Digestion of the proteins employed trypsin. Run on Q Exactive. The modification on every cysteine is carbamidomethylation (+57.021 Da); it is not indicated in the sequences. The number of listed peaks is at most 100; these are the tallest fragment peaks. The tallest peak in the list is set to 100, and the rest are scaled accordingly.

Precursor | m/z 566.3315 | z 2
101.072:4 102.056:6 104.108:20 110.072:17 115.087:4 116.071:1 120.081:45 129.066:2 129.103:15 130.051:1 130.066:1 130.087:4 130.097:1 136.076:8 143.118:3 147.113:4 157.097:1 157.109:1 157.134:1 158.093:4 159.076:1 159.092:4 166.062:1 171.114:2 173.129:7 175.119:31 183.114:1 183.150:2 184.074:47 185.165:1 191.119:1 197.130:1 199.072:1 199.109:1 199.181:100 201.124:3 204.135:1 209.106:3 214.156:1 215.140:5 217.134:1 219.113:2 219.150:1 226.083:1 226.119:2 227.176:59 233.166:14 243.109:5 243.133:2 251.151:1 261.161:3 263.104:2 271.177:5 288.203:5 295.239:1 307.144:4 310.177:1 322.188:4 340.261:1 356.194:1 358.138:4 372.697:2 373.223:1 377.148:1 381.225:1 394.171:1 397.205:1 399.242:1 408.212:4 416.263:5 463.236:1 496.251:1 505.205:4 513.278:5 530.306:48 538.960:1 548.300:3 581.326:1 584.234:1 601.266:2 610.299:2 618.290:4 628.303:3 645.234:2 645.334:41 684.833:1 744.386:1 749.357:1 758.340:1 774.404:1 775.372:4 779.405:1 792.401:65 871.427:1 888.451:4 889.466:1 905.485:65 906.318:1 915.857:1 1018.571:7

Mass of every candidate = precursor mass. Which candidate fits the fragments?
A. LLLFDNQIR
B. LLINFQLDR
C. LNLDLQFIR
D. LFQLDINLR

Best fit: A
Matches among the b and y ions: 10 for A, 6 for B, 3 for C and 4 for D.

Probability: 0.99
Assignments: 199.181 is a2; 792.401 is y6; 905.485 is y7; 227.176 is b2; 530.306 is y4; 120.081 is F immonium; 645.334 is y5; 175.119 is y1; 233.166 is internal LF-CO; 1018.571 is y8; 243.109 is internal NQ; 416.263 is y3; 271.177 is y2-NH3; 513.278 is y4-NH3; 288.203 is y2; 158.093 is y1-NH3; 775.372 is y6-NH3; 505.205 is internal FDNQ; 101.072 is Q immonium; 358.138 is internal DNQ; 628.303 is y5-NH3; 261.161 is internal LF; 263.104 is internal FD; 340.261 is b3; 377.148 is internal FDN; 157.109 is y1-H2O; 356.194 is internal NQI